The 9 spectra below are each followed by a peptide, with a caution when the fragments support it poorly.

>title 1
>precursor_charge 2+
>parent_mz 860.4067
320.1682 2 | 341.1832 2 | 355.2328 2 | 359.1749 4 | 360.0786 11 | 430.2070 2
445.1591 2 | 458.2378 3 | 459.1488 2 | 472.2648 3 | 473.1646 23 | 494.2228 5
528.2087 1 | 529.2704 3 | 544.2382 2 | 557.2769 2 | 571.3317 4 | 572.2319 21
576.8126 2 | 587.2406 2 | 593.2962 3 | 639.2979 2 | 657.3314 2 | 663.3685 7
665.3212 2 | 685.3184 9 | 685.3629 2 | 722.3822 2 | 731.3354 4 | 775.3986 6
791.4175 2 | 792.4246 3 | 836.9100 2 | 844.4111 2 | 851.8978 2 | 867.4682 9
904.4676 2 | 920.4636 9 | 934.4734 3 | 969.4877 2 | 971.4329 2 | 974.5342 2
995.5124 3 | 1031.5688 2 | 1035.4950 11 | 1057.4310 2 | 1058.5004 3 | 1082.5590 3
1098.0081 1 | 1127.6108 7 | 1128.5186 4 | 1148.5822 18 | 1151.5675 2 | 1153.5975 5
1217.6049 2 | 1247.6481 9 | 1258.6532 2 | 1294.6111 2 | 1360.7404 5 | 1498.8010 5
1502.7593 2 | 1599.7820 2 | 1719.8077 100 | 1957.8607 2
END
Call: C[+119.0041]HLVIDEQPLMFR, fairly confident, 85%
Elemental formula: C74H118N20O21S3; Monoisotopic mass: 1718.7943 Da; From protein: LIM and senescent cell antigen-like-containing domain protein 2 (LIMS2, Q7Z4I7); Measured neutral mass: 1718.799 Da
Labelled peaks: 360.0786 b2 | 473.1646 b3 | 544.2382 a4 | 572.2319 b4 | 663.3685 y5 | 685.3184 b5 | 791.4175 y6 | 851.8978 precursor-17^2 | 920.4636 y7 | 1035.4950 y8 | 1057.4310 b8 | 1148.5822 y9 | 1247.6481 y10 | 1360.7404 y11 | 1719.8077 precursor

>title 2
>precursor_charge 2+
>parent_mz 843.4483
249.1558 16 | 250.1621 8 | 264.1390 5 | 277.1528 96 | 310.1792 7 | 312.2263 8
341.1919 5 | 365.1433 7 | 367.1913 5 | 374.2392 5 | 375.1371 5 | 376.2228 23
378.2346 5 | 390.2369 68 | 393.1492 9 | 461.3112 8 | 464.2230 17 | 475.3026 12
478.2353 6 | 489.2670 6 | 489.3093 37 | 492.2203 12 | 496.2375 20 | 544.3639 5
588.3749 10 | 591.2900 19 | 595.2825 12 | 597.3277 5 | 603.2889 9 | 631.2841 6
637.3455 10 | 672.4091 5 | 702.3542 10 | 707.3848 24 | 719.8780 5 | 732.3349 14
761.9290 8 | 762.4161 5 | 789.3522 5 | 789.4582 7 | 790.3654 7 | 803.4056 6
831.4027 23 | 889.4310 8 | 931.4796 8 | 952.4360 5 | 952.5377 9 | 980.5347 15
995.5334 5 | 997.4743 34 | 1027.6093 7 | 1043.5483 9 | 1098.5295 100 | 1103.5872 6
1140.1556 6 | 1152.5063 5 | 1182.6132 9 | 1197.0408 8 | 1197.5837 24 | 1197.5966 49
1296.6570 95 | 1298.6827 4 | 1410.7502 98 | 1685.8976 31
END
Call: YLIVVTD[-18.0106]GHPLEGYK, leaning, 80%
Measured neutral mass: 1684.882 Da
Labelled peaks: 249.1558 a2 | 277.1528 b2 | 310.1792 y2 | 312.2263 int(IVV) | 367.1913 y3 | 390.2369 b3 | 393.1492 int(TD[-18.0106]GH) | 461.3112 a4 | 478.2353 y4-18 | 489.3093 b4 | 496.2375 y4 | 588.3749 b5 | 761.9290 y14^2 | 980.5347 b9 | 997.4743 y9 | 1098.5295 y10 | 1197.5837 y11 | 1296.6570 y12 | 1685.8976 precursor

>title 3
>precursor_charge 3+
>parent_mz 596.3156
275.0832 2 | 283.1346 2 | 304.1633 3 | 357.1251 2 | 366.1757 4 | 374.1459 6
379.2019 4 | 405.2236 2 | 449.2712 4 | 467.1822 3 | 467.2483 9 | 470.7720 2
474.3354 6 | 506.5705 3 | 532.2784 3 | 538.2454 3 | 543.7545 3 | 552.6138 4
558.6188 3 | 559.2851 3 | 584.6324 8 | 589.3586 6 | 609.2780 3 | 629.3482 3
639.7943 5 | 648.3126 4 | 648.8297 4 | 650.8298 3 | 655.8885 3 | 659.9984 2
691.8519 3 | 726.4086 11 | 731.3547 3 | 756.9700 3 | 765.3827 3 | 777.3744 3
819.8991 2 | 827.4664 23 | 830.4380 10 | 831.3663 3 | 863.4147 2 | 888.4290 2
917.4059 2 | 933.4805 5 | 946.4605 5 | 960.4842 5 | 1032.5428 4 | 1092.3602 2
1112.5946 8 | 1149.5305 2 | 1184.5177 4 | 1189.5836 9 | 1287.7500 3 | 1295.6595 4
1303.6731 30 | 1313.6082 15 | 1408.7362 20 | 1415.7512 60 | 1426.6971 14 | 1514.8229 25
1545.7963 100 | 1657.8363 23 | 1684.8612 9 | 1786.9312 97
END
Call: LQHLEN[-17.0265]ELTHDIITK, leaning, 70%
Measured neutral mass: 1785.925 Da
Labelled peaks: 366.1757 int(HDI) | 379.2019 b3 | 405.2236 y7-18^2 | 470.7720 y8^2 | 474.3354 y4 | 558.6188 y14^3 | 589.3586 y5 | 648.3126 b11-18^2 | 726.4086 y6 | 827.4664 y7 | 960.4842 b8 | 1295.6595 y11 | 1313.6082 b11 | 1408.7362 y12 | 1426.6971 b12 | 1545.7963 y13 | 1786.9312 precursor

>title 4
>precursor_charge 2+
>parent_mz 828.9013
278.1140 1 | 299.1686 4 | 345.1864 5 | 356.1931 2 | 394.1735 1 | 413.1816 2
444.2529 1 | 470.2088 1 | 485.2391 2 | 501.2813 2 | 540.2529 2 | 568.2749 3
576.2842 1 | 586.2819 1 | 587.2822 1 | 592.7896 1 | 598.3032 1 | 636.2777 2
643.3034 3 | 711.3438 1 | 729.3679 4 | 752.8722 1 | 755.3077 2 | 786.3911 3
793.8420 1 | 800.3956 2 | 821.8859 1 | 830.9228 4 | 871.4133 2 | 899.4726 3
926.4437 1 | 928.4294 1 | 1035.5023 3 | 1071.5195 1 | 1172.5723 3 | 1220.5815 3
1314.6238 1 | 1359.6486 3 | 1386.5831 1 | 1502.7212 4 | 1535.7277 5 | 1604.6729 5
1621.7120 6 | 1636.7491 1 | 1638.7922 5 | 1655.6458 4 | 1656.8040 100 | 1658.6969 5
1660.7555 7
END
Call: GP[+15.9949]KGETGDLGPMGVP[+15.9949]GR, tentative, 60%
Measured neutral mass: 1655.788 Da
Labelled peaks: 299.1686 b3 | 345.1864 y3 | 356.1931 b4 | 444.2529 y4 | 485.2391 b5 | 501.2813 y5 | 568.2749 b6-18 | 586.2819 b6 | 643.3034 b7 | 729.3679 y7 | 786.3911 y8 | 800.3956 y16^2 | 871.4133 b9 | 899.4726 y9 | 928.4294 b10 | 1071.5195 y11 | 1172.5723 y12 | 1656.8040 precursor

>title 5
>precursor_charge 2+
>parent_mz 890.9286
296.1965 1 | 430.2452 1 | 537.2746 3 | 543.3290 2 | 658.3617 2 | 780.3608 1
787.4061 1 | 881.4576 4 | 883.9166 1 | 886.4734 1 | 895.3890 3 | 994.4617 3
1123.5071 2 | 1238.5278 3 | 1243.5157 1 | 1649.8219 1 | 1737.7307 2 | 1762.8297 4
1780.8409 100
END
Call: MKGLIDEVN[+0.9840]QDFTNR, fairly confident, 95%
Elemental formula: C75H121N21O27S; Monoisotopic mass: 1779.8461 Da; From protein: Fibrinogen alpha chain (FGA, P02671); Measured neutral mass: 1779.843 Da
Labelled peaks: 430.2452 b4 | 537.2746 y4 | 543.3290 b5 | 658.3617 b6 | 780.3608 y6 | 787.4061 b7 | 886.4734 b8 | 895.3890 y7 | 994.4617 y8 | 1123.5071 y9 | 1238.5278 y10 | 1649.8219 y14

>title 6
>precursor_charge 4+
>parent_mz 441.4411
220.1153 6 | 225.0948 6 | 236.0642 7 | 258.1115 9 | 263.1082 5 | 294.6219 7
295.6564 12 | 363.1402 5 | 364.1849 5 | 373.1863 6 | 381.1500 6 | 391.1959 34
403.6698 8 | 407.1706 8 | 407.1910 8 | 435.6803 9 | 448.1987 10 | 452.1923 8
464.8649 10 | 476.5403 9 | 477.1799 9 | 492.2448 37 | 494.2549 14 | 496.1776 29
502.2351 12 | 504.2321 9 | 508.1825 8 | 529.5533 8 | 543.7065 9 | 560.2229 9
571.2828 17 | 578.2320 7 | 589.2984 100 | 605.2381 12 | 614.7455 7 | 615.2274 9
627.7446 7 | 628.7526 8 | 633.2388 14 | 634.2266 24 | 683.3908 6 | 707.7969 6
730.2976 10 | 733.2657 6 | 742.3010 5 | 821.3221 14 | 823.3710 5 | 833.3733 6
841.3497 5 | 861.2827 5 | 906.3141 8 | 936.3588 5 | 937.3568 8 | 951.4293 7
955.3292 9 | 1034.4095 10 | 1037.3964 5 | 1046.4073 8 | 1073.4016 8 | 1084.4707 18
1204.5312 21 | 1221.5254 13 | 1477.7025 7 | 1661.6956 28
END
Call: TDTSHHDQDHPTFN[-17.0265]K, leaning, 70%
Measured neutral mass: 1761.735 Da
Labelled peaks: 373.1863 y3-18 | 381.1500 int(HDQ) | 391.1959 y3 | 492.2448 y4 | 496.1776 int(HDQD) | 571.2828 y5-18 | 589.2984 y5 | 627.7446 b11-17^2 | 823.3710 y7-18 | 951.4293 y8-18 | 1037.3964 b9 | 1084.4707 y9 | 1221.5254 y10 | 1661.6956 y14

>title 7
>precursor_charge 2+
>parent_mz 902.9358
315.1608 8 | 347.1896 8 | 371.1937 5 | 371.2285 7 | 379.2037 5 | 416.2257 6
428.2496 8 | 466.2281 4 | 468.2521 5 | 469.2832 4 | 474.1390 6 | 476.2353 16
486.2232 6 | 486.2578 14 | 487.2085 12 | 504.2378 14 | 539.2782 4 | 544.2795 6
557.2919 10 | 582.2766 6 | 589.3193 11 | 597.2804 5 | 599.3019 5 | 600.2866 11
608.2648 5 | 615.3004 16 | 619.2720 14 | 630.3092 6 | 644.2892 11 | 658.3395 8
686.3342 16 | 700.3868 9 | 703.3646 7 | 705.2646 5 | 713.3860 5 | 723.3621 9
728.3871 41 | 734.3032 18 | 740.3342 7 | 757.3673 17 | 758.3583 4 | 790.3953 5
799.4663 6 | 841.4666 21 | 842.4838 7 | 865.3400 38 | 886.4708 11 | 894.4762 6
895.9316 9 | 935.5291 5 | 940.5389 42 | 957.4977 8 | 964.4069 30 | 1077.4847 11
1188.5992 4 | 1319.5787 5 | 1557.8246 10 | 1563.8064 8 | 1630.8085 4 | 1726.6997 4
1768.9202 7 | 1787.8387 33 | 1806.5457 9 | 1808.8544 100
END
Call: KLEDEILVMDDQNN[+0.9840]K, leaning, 70%; KLEDEILVMDDQ[+0.9840]NNK, doubtful, 15%; KLEDEILVMDDQN[+0.9840]NK, doubtful, 15%
Positional isomers that this scan does not fully resolve.
From protein: Myosin-11 (MYH11, P35749); Measured neutral mass: 1803.857 Da
Labelled peaks, assuming the first: 371.2285 b3 | 468.2521 b4-18 | 486.2578 b4 | 487.2085 y4-17 | 504.2378 y4 | 597.2804 b5-18 | 615.3004 b5 | 619.2720 y5 | 700.3868 a6 | 728.3871 b6 | 734.3032 y6 | 841.4666 b7 | 865.3400 y7 | 940.5389 b8 | 964.4069 y8 | 1077.4847 y9

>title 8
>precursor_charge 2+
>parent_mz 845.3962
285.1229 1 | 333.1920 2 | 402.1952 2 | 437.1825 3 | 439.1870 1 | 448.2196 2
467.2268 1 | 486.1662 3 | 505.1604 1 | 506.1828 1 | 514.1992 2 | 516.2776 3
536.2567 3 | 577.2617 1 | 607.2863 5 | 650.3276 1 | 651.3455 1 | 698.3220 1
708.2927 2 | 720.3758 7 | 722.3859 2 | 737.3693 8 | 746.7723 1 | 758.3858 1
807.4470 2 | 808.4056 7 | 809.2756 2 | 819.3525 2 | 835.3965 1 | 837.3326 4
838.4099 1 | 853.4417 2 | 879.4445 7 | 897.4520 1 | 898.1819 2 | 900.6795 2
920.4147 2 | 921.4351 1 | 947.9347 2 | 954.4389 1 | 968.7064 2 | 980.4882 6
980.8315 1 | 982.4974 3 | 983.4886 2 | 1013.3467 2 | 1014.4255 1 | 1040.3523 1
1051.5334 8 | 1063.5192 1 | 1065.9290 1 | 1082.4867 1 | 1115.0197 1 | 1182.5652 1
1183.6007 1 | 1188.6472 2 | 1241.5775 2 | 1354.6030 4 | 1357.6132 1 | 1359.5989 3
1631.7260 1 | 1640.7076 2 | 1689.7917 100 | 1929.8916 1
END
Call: M[+15.9949]GPT[-18.0106]ELLIEMEDWK, doubtful, 20%; M[+15.9949]GPTE[-18.0106]LLIEMEDWK, doubtful, 10%; MGP[+15.9949]T[-18.0106]ELLIEMEDWK, doubtful, 5%
Positional isomers that this scan does not fully resolve.
Measured neutral mass: 1688.778 Da
Labelled peaks, assuming the first: 333.1920 y2 | 448.2196 y3 | 514.1992 b5 | 577.2617 y4 | 708.2927 y5 | 837.3326 y6 | 853.4417 b8 | 982.4974 b9 | 1063.5192 y8 | 1357.6132 b12 | 1689.7917 precursor

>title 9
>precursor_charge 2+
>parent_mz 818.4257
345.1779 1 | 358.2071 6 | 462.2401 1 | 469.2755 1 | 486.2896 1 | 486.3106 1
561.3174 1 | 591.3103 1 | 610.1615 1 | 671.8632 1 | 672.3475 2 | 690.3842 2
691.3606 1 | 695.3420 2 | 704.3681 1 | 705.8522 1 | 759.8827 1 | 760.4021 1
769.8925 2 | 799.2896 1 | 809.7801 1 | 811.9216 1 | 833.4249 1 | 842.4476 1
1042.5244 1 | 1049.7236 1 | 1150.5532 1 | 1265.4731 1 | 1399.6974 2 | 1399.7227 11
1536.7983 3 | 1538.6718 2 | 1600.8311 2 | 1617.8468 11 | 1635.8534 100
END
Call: VHGPGIQSGTTN[+0.9840]KPNK, fairly confident, 85%
Elemental formula: C69H114N22O24; Monoisotopic mass: 1634.8376 Da; From protein: Filamin-A (FLNA, P21333); Measured neutral mass: 1634.837 Da
Labelled peaks: 358.2071 y3 | 469.2755 y4-17 | 486.3106 y4 | 561.3174 b6 | 671.8632 y13^2 | 672.3475 b7-17 | 691.3606 y14-18^2 | 759.8827 y15-18^2 | 833.4249 b9 | 842.4476 y8-18 | 1150.5532 b12 | 1399.7227 y14 | 1536.7983 y15 | 1635.8534 precursor

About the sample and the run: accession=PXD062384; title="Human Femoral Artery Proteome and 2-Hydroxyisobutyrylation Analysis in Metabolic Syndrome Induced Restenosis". The origin of the sample is Homo sapiens. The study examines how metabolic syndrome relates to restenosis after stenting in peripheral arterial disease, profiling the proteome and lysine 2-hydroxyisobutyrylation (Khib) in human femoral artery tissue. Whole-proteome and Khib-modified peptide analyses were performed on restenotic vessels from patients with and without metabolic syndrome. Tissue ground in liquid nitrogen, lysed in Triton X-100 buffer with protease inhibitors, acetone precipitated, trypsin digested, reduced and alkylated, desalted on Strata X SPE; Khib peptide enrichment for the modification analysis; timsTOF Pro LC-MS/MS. Proteins were subjected to digestion with trypsin. The spectra were recorded on timsTOF Pro. Fragment m/z values are singly charged equivalents where a charge could be assigned, and as recorded otherwise.